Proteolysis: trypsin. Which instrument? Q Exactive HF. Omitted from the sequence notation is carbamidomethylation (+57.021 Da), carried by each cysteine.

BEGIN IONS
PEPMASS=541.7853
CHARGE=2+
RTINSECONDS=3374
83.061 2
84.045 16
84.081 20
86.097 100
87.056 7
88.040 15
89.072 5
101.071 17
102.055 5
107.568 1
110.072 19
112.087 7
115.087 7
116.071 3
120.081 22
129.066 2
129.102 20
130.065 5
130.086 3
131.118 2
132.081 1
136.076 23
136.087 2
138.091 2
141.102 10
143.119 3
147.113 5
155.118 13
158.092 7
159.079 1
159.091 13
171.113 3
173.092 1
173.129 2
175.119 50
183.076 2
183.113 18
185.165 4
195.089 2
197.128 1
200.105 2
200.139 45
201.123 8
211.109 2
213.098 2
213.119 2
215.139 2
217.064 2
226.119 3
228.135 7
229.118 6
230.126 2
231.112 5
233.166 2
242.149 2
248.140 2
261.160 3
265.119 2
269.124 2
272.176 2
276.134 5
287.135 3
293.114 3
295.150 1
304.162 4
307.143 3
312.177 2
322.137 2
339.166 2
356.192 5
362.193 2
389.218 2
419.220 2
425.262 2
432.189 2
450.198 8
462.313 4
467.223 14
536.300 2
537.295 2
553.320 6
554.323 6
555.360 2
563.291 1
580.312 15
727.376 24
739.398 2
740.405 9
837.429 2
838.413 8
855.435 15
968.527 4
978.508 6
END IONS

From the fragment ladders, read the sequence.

The precursor at m/z 541.7853, charge 2+, has a neutral mass of 1081.556 Da.

y ions in order from the C-terminus, measured from water plus a proton (19.018):
y1 175.119: +156.101 = R
y2 304.162: +129.043 = E
y3 467.223: +163.061 = Y
y4 580.312: +113.089 = L/I
y5 727.376: +147.064 = F
y6 855.435: +128.059 = Q
y7 968.527: +113.092 = L/I
Whole peptide (MH+) minus the last y ion: 114.04 = N

Reading the b ions from the N-terminus, with a proton (1.007) as the start:
b2 228.135: +227.128 = a gap that could be A + R, or L/I + N, or Q + V
b3 356.192: +128.057 = Q

Calculated mass 1081.556 Da; matched peptide NLQFIYER. The masses do not tell L from I, so that choice is not read from the ladders.

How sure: almost certain
Peak identities:
  84.045 Imm-E-H2O
  86.097 Imm-L/I
  87.056 a1
  101.071 Imm-Q
  102.055 Imm-E
  112.087 Imm-R-NH3
  120.081 Imm-F
  136.076 Imm-Y
  158.092 y1-NH3
  175.119 y1
  200.139 a2
  211.109 b2-NH3
  228.135 b2
  233.166 int(FI-CO)
  242.149 int(LQ)
  248.140 int(QF-CO)
  261.160 int(FI)
  265.119 int(YE-CO)
  276.134 int(QF)
  287.135 y2-NH3
  293.114 int(YE)
  304.162 y2
  339.166 b3-NH3
  356.192 b3
  389.218 int(LQF)
  419.220 y6-H2O++
  450.198 y3-NH3
  467.223 y3
  580.312 y4
  727.376 y5
  837.429 y6-H2O
  838.413 y6-NH3
  855.435 y6
  968.527 y7